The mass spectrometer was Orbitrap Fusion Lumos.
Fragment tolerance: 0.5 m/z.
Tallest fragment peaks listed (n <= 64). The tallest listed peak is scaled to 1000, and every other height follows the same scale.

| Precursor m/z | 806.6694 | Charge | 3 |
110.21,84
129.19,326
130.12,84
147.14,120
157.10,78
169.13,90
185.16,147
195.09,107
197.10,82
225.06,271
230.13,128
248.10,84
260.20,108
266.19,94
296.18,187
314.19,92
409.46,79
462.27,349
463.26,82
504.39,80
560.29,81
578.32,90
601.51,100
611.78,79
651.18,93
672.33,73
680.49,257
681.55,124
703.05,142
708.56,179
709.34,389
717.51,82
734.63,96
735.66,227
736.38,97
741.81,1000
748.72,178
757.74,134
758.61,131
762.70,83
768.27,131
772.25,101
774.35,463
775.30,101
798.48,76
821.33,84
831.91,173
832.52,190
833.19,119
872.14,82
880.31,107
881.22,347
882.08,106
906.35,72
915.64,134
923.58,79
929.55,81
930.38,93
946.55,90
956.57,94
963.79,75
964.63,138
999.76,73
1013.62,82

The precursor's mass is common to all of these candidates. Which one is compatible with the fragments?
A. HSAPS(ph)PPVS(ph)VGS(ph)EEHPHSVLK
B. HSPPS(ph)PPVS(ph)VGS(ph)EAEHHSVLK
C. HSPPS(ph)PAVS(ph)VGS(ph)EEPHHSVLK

A, sequence HSAPS(ph)PPVS(ph)VGS(ph)EEHPHSVLK. b and y ions matched: 16 for A, 5 for B and 10 for C.

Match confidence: 0.98
Fragment assignments: 129.19 y1-H2O, 147.14 y1, 197.10 a2 or b4(2+), 225.06 b2, 260.20 y2, 296.18 b3, 560.29 b5 or b10(2+), 601.51 y11-H3PO4(2+), 672.33 b12(2+), 680.49 y6, 681.55 y6 M+1, 708.56 y18(3+), 734.63 y13-H3PO4(2+), 774.35 parent-H3PO4(3+), 833.19 y14(2+), 881.22 y15(2+) or y16-H3PO4(2+), 930.38 y16(2+), 946.55 y8, 964.63 y17-H3PO4(2+), 1013.62 y17(2+)